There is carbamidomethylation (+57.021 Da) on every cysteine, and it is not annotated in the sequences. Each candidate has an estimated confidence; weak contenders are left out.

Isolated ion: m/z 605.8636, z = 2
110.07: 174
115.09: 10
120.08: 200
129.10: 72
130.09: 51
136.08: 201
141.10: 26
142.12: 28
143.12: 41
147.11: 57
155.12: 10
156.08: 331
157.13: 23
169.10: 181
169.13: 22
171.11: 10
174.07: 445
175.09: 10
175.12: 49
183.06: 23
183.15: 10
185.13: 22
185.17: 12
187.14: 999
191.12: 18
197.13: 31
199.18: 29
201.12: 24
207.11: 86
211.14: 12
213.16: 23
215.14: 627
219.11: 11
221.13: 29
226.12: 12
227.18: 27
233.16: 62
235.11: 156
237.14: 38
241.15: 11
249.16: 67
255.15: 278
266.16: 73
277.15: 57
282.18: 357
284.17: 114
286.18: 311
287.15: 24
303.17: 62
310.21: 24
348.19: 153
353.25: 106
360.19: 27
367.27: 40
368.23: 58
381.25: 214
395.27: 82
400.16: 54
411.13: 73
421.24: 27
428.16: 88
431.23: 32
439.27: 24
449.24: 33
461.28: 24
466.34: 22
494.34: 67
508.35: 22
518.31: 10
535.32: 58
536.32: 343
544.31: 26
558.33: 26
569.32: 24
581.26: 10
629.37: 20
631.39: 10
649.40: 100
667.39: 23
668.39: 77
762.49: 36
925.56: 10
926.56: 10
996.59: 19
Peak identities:
110.07,immonium H
136.08,immonium Y
141.10,internal-PA-CO
156.08,y1
157.13,internal-LA-CO
169.10,internal-PA
183.15,internal-LP-CO
185.13,internal-LA
185.17,internal-IV-CO
187.14,a2
197.13,b2-H2O
199.18,internal-IL-CO
207.11,internal-AY-CO
211.14,internal-LP
213.16,internal-IV
215.14,b2
227.18,internal-IL
235.11,internal-AY
237.14,y2-H2O
249.16,internal-YI-CO
255.15,y2
277.15,internal-YI
282.18,internal-LPA
286.18,b3
348.19,internal-LAY
368.23,y3
381.25,internal-PAIV
395.27,internal-ILPA
421.24,a4
431.23,b4-H2O
439.27,y4
449.24,b4
461.28,internal-LAYI
536.32,y5
544.31,b5-H2O
649.40,y6
762.49,y7
925.56,y8
926.56,y8 isotope
996.59,y9
Sequences that fit:
  TLAYILPAIVH (high, 99%)
Modifications: none
Precursor error: +0.4 ppm
Share of listed intensity explained: 70%
Bonds covered: 9 of 10
Neutral mass: 1209.713 Da

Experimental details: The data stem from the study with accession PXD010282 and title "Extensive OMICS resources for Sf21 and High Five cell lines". Species listed for the study: Spodoptera frugiperda and Trichoplusia ni. Sample details: strain: Sf21; material: cells; extract: tryptic peptides, high pH reversed-phase prefractionated; method: MaxQuant Andromeda peak list, HCD FTMS. Proteolysis: trypsin. Processing: isotope clusters collapsed and converted to charge 1; other peaks left as measured.